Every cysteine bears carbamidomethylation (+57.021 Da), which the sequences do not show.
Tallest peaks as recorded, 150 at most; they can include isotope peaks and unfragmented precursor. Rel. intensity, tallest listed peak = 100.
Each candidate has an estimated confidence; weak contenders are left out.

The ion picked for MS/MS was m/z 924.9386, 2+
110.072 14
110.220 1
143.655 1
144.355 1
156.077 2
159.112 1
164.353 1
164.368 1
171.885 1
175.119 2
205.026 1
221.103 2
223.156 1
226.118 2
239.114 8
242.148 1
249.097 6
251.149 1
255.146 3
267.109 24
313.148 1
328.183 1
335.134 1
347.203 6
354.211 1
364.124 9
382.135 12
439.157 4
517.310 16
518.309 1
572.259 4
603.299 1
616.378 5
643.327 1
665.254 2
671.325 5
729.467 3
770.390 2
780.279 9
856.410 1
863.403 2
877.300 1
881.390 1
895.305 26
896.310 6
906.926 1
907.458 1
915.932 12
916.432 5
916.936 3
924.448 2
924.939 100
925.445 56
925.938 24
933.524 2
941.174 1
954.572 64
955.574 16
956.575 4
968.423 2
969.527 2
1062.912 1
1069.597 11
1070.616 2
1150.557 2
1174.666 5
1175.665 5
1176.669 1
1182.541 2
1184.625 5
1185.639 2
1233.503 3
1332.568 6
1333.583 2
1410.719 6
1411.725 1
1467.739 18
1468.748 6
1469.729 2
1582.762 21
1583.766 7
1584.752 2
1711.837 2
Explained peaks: 175.12 y1 +R, 347.20 y3 +TA, 517.31 y5 +GI, 616.38 y6 +V, 729.47 y7 +L, 954.57 y9 +PQ, 1069.60 y10 +D, 1184.63 y11 +D, 1410.72 y13 +PE, 1467.74 y14 +G, 1582.76 y15 +D, 856.41 y16++ +E, 267.11 b2 +HE, 382.14 b3 +D, 439.16 b4 +G, 665.25 b6 +PE, 780.28 b7 +D, 895.31 b8 +D, 1233.50 b11 +PQL, 1332.57 b12 +V, 249.10 b2-H2O, 364.12 b3-H2O, 877.30 b8-H2O, 239.11 a2, 915.93 parent-H2O++, 924.94 parent++, 226.12 PQ internal, 242.15 QL internal, 110.07 immonium H, 518.31 y5 iso1, 896.31 b8 iso1, 916.43 parent-H2O++ iso1, 916.94 parent-H2O++ iso2, 925.45 parent++ iso1, 955.57 y9 iso1, 956.58 y9 iso2, 1185.64 y11 iso1, 1333.58 b12 iso1, 1411.73 y13 iso1, 1468.75 y14 iso1, 1583.77 y15 iso1
Putative peptide: HEDGPEDDPQLVGITAR
ID confidence: 99%
Other possibilities: none found
Modifications: none
Formula: C77H121N23O30
Monoisotopic mass: 1847.8650 Da
Precursor error: -1.3 ppm
Explained intensity: 85%
Bonds covered: 12 of 16
From protein: Porphobilinogen deaminase (HMBS, P08397)
Position in protein: 305-321

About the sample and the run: The sample was taken from Homo sapiens. MS/MS fragmentation: HCD.